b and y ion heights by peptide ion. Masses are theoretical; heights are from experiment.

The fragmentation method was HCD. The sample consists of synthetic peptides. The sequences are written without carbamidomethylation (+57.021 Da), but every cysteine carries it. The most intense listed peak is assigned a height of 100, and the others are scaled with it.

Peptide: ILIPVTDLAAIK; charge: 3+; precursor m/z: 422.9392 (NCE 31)
147.11; I=84 y1
227.18; I=100 b2
260.20; I=34 y2
331.23; I=28 y3
340.26; I=7 b3
402.27; I=55 y4
437.31; I=9 b4
464.28; I=16 y9++
515.36; I=56 y5
630.38; I=30 y6
731.43; I=35 y7
830.50; I=7 y8
865.54; I=4 b8
927.55; I=26 y9

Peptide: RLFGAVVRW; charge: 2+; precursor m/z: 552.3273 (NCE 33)
205.10; I=24 y1
270.19; I=5 b2
322.70; I=3 b6++
361.20; I=6 y2
417.26; I=5 b3
450.28; I=100 b8++
460.27; I=7 y3
474.28; I=5 y8++
474.28; I=5 b4
545.32; I=36 b5
559.34; I=3 y4
630.37; I=8 y5
644.39; I=84 b6
687.39; I=23 y6
743.46; I=60 b7
834.46; I=52 y7
947.55; I=48 y8

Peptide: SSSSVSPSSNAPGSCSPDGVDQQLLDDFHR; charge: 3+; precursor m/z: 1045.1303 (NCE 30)
175.07; I=26 b2
175.12; I=32 y1
262.10; I=6 b3
312.18; I=15 y2
349.14; I=15 b4
448.20; I=11 b5
459.25; I=46 y3
522.27; I=2 y8++
535.24; I=14 b6
574.27; I=47 y4
586.30; I=1 y9++
632.29; I=2 b7
643.81; I=5 y10++
689.30; I=39 y5
719.32; I=2 b8
721.85; I=8 y12++
779.37; I=1 y13++
802.38; I=42 y6
827.89; I=17 y14++
871.41; I=7 y15++
915.47; I=31 y7
920.40; I=2 b10
951.43; I=3 y16++
991.43; I=11 b11
994.94; I=3 y17++
1023.45; I=4 y18++
1043.53; I=13 y8
1071.98; I=100 y19++
1107.50; I=19 y20++
1164.52; I=5 y21++
1171.59; I=26 y9
1208.04; I=8 y22++
1251.55; I=7 y23++
1286.61; I=30 y10
1300.08; I=55 y24++
1343.59; I=35 y25++
1385.68; I=4 y11
1393.13; I=3 y26++
1442.70; I=32 y12
1557.73; I=4 y13
1654.78; I=19 y14
1741.81; I=7 y15
1901.84; I=2 y16

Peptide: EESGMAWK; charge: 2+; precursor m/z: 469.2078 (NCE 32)
147.11; I=50 y1
259.09; I=9 b2
268.14; I=4 y4++
333.19; I=79 y2
340.17; I=5 y6++
404.23; I=76 y3
535.27; I=35 y4
592.29; I=56 y5
679.32; I=100 y6
808.37; I=8 y7

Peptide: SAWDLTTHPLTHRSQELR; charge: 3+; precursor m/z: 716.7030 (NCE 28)
159.08; I=7 b2
175.12; I=20 y1
288.20; I=18 y2
345.16; I=4 b3
460.18; I=23 b4
618.84; I=53 y10++
687.37; I=47 y11++
737.90; I=48 y12++
788.42; I=100 y13++
788.44; I=100 y6
844.96; I=59 y14++
902.48; I=88 y15++
912.42; I=7 b8
930.95; I=15 b16++
995.52; I=34 y16++

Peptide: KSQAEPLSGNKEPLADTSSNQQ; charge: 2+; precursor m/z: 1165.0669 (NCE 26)
147.08; I=1 y1
216.13; I=2 b2
275.14; I=17 y2
344.19; I=7 b3
389.18; I=13 y3
415.23; I=11 b4
476.21; I=10 y4
544.27; I=92 b5
563.24; I=14 y5
641.33; I=2 b6
664.29; I=43 y6
754.41; I=27 b7
779.32; I=14 y7
833.43; I=6 b16++
841.44; I=19 b8
850.35; I=17 y8
883.95; I=6 b17++
893.43; I=5 y17++
898.46; I=4 b9
927.47; I=13 b18++
963.44; I=2 y9
970.98; I=10 b19++
1012.51; I=10 b10
1028.00; I=38 b20++
1057.50; I=3 y20++
1060.49; I=80 y10
1092.03; I=100 b21++
1101.02; I=27 y21++
1140.60; I=20 b11
1189.53; I=12 y11
1269.64; I=45 b12
1317.63; I=5 y12
1479.78; I=5 b14
1488.69; I=2 y14
1550.82; I=3 b15

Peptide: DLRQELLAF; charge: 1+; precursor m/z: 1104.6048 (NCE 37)
166.09; I=5 y1
229.12; I=25 b2
237.12; I=6 y2
385.22; I=51 b3
513.28; I=7 b4
642.32; I=35 b5
755.40; I=12 b6
868.49; I=14 b7
876.49; I=7 y7
939.53; I=9 b8
989.58; I=100 y8

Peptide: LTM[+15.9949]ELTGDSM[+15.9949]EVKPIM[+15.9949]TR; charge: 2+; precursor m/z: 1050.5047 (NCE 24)
491.22; I=14 b4
604.30; I=14 b5
633.34; I=100 y5
761.43; I=35 y6
877.40; I=18 b8
1223.61; I=35 y10
1240.51; I=19 b11
1339.58; I=16 b12
1395.66; I=14 y12
1467.67; I=29 b13
1496.71; I=18 y13

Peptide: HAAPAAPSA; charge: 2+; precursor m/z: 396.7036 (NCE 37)
177.09; I=19 y2
209.10; I=100 b2
274.14; I=50 y3
280.14; I=72 b3
377.19; I=7 b4
448.23; I=66 b5
519.27; I=42 b6

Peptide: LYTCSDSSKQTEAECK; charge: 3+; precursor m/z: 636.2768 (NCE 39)
147.11; I=26 y1
277.15; I=24 b2
307.14; I=100 y2
378.20; I=3 b3
436.19; I=13 y3
497.24; I=5 y8++
507.22; I=32 y4
538.23; I=2 b4
540.75; I=2 y9++
584.27; I=6 y10++
636.27; I=17 y5
641.78; I=2 y11++
685.30; I=11 y12++
737.31; I=33 y6
765.31; I=12 y13++
815.84; I=9 y14++
865.37; I=16 y7
897.37; I=3 y15++
993.47; I=9 y8
1080.50; I=8 y9
1167.53; I=9 y10
1282.56; I=5 y11
1369.59; I=9 y12

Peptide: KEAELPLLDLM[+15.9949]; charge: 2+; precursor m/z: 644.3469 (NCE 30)
166.05; I=100 y1
258.14; I=4 b2
279.14; I=46 y2
329.18; I=4 b3
334.68; I=4 b6++
391.23; I=2 b7++
394.16; I=19 y3
447.77; I=3 b8++
458.22; I=9 b4
505.28; I=5 b9++
507.25; I=11 y4
561.82; I=2 b10++
571.31; I=56 b5
620.33; I=2 y5
668.36; I=4 b6
717.39; I=47 y6
781.45; I=25 b7
830.47; I=6 y7
894.53; I=25 b8
1009.56; I=44 b9
1030.55; I=1 y9
1122.64; I=23 b10

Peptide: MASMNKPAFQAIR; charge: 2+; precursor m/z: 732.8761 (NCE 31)
175.12; I=6 y1
203.08; I=6 b2
288.20; I=1 y2
290.12; I=14 b3
359.24; I=2 y3
401.73; I=1 y7++
421.16; I=1 b4
465.78; I=2 y8++
487.30; I=2 y4
489.73; I=1 b9++
522.80; I=2 y9++
535.20; I=2 b5
588.32; I=2 y10++
631.84; I=7 y11++
634.37; I=4 y5
663.30; I=1 b6
667.36; I=5 y12++
705.40; I=5 y6
802.46; I=100 y7
930.55; I=12 y8
1044.59; I=16 y9
1175.64; I=3 y10
1177.55; I=1 b11
1262.67; I=5 y11
1290.63; I=1 b12
1333.70; I=1 y12